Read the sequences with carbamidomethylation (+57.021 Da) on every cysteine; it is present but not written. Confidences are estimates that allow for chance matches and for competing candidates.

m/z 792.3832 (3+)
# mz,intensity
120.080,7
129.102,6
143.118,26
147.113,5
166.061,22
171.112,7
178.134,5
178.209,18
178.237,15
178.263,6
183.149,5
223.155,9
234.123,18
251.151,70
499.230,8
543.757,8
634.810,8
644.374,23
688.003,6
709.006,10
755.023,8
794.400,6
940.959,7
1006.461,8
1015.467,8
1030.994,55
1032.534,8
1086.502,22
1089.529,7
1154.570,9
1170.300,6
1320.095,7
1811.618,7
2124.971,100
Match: LHPM[Oxidation]SQFSAAVTALNSESTFAK and a sodium ion in place of a proton (+21.982 Da), position not fixed by the fragments (less likely)
Neutral mass: 2374.128 Da
Assigned peaks: 120.080 = imm. F, 129.102 = y1-H2O, 143.118 = int(AV-CO), 147.113 = y1, 171.112 = int(AV), 223.155 = a2, 251.151 = b2, 499.230 = b9-H2O++, 543.757 = b10++, 634.810 = b12-H2O++, 709.006 = y20+++, 940.959 = y18++, 1015.467 = b9, 1086.502 = b10, 1089.529 = y10, 2124.971 = y20

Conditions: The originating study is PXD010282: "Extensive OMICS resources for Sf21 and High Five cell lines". The study's record names Spodoptera frugiperda and Trichoplusia ni. Experimental condition: strain: High Five; material: cells; extract: tryptic peptides, high pH reversed-phase prefractionated; method: MaxQuant Andromeda peak list, HCD FTMS. The proteins underwent trypsin digestion. Processing: isotope clusters collapsed and converted to charge 1; other peaks left as measured.